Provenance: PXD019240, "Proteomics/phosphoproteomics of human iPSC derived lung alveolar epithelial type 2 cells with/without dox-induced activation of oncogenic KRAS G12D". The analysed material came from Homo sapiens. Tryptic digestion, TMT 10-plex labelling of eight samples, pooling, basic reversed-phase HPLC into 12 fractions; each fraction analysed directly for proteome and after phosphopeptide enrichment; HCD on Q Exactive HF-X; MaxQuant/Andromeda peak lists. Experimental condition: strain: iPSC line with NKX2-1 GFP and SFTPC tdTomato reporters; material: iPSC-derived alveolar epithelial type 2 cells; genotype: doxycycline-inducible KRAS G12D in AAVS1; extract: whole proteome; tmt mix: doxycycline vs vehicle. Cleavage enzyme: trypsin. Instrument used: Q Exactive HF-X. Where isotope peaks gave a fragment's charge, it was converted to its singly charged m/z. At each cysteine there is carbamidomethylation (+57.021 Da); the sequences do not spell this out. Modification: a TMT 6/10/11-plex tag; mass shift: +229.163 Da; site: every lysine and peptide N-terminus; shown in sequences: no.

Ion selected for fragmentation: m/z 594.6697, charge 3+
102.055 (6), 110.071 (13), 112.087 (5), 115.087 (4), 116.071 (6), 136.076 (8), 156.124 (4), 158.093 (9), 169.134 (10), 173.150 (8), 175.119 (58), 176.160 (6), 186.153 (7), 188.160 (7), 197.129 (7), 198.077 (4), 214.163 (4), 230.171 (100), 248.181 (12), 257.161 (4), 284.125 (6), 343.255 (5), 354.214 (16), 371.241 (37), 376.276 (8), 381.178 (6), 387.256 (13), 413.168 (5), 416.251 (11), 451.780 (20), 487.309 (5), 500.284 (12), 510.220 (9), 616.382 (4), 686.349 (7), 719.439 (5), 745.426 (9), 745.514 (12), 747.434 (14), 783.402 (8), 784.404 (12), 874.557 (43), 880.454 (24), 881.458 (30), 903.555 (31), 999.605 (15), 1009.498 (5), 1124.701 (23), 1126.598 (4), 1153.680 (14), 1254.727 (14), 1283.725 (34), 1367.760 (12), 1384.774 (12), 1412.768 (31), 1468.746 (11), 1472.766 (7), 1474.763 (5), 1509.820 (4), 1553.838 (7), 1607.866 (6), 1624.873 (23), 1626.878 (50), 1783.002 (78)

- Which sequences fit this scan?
  WKEPPGEEPVR (confidence 99%)

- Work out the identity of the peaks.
  102.055 is Imm-E, 112.087 is Imm-R-NH3, 158.093 is y1-NH3, 175.119 is y1, 230.171 is cleaved tag, 257.161 is y2-NH3, 284.125 is internal PGE, 354.214 is y3-NH3, 371.241 is y3, 381.178 is internal EPPG, 387.256 is b2++, 413.168 is internal PGEE, 416.251 is b1, 451.780 is b3++, 500.284 is y4, 510.220 is internal PPGEE, 686.349 is y6, 745.514 is a2, 783.402 is y7, 874.557 is a3, 880.454 is y8, 999.605 is b4, 1009.498 is y9, 1153.680 is b6

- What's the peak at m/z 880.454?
  mz=880.454; ion=y8; description=the last 8 residues (PPGEEPVR), charge 1+

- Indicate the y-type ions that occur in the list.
  y1, y3, y4, y6, y7, y8 and y9.

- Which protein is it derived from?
  Spindlin interactor and repressor of chromatin-binding protein (SPINDOC, Q9BUA3), residues 219 to 229.

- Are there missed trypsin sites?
  missed=1; after K2.